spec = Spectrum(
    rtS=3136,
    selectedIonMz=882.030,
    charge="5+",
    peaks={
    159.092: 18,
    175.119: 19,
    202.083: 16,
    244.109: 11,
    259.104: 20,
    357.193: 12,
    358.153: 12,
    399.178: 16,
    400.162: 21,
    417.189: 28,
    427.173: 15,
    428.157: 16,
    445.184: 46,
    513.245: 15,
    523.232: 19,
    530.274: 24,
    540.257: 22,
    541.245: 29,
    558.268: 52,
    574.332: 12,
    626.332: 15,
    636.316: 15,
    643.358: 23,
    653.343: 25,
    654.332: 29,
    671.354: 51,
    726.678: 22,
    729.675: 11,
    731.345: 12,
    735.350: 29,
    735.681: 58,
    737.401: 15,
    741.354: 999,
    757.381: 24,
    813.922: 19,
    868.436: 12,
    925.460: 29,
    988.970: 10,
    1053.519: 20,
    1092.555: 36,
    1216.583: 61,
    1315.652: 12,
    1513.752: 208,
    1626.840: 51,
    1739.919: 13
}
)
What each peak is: y(1) = 175.119, y(5) = 574.332, y(6) = 737.401, y(7) = 868.436, y(8) = 925.460, y(9) = 1053.519, y(10) = 1216.583, y(11) = 1315.652, y(13) = 1513.752, y(13) 2+ = 757.381, y(14) = 1626.840, y(14) 2+ = 813.922, y(15) = 1739.919, y(19) 2+ = 1092.555, int. SNG = 259.104, int. GWI = 357.193, int. NGW = 358.153, int. SNGW = 445.184, imm W = 159.092
Possible identities:
1) (+43.01)-LGLSNYAAWEVAEIC(+57.02)TLC(+57.02)KSNGWILPTVYQGMYNAITR, fairly confident
Formula: C197H301N51O58S3
Calculated mass: 4405.1334 Da
Protein's organism: Homo sapiens
Measured neutral mass: 4405.114 Da

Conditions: The biological material was derived from Homo sapiens. Fragmentation method: HCD.